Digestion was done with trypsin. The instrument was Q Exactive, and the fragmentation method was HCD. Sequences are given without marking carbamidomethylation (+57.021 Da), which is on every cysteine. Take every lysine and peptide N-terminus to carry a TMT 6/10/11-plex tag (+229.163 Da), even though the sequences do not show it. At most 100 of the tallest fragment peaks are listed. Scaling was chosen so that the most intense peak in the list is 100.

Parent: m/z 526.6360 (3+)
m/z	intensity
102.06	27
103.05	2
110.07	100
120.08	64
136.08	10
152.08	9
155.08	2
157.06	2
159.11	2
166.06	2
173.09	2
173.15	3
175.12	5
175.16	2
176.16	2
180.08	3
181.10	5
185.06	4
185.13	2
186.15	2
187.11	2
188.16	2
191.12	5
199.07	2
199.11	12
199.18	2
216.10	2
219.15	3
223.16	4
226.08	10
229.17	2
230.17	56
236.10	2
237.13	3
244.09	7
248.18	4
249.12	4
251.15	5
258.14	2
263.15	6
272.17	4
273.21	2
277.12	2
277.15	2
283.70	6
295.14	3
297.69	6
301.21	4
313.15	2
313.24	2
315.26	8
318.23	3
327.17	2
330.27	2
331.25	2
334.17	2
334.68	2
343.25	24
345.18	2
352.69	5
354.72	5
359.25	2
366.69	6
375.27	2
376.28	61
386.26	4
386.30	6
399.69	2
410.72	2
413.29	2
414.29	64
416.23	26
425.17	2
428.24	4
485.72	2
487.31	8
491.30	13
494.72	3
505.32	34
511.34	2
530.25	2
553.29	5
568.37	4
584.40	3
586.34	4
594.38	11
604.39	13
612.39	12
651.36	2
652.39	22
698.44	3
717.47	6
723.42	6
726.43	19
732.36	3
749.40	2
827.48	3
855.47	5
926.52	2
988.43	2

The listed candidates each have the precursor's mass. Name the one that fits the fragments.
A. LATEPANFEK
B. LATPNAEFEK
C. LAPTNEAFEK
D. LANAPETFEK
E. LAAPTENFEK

C; LAPTNEAFEK. Ion matches (b and y): 6 for A, 8 for B, 11 for C, 6 for D and 6 for E.

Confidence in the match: near certain, 99%
Ion assignments:
102.06 → immonium E
120.08 → immonium F
181.10 → internal PT-18
199.11 → internal PT
216.10 → internal TN
226.08 → internal NE-18
230.17 → cleaved tag
244.09 → internal NE
249.12 → internal FE-28
277.12 → internal FE
295.14 → internal PTN-18
313.15 → internal PTN
315.26 → a1
343.25 → b1
359.25 → y1-17
376.28 → y1
386.30 → a2
414.29 → b2
487.31 → y2-18
505.32 → y2
511.34 → b3
584.40 → a4
594.38 → b4-18
612.39 → b4
652.39 → y3
698.44 → a5
723.42 → y4
726.43 → b5
827.48 → a6
855.47 → b6
926.52 → b7